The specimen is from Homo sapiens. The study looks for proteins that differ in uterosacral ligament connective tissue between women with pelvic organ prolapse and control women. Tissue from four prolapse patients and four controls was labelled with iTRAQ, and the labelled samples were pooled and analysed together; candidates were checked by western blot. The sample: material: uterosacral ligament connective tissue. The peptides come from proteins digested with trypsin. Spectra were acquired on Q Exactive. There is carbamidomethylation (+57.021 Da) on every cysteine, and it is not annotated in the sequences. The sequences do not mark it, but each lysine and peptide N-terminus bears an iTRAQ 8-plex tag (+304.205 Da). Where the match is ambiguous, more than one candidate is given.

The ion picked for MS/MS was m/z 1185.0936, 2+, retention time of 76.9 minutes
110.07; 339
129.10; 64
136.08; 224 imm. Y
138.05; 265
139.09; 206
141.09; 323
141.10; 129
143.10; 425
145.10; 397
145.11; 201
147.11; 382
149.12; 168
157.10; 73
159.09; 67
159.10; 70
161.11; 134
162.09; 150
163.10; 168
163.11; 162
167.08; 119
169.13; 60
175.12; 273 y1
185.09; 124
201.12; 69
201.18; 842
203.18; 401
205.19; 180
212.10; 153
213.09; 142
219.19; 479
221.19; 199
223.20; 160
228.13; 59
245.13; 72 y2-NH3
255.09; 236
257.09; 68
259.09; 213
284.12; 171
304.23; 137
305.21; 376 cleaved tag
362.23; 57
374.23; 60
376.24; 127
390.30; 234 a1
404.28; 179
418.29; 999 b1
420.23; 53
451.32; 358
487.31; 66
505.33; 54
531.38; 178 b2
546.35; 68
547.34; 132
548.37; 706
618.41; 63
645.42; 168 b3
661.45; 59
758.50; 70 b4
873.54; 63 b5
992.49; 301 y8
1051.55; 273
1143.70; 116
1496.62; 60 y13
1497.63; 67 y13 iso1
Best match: LLNLDGTCADSYSFVFSR
Conf.: fairly confident
Mods: only the fixed ones
Precursor error: +2.1 ppm
Cleavages seen: 7 of 17
Protein: Retinol-binding protein 4 (RBP4, P02753)
Position in protein: 140-157
Protein's organism: Homo sapiens
Neutral mass: 2368.173 Da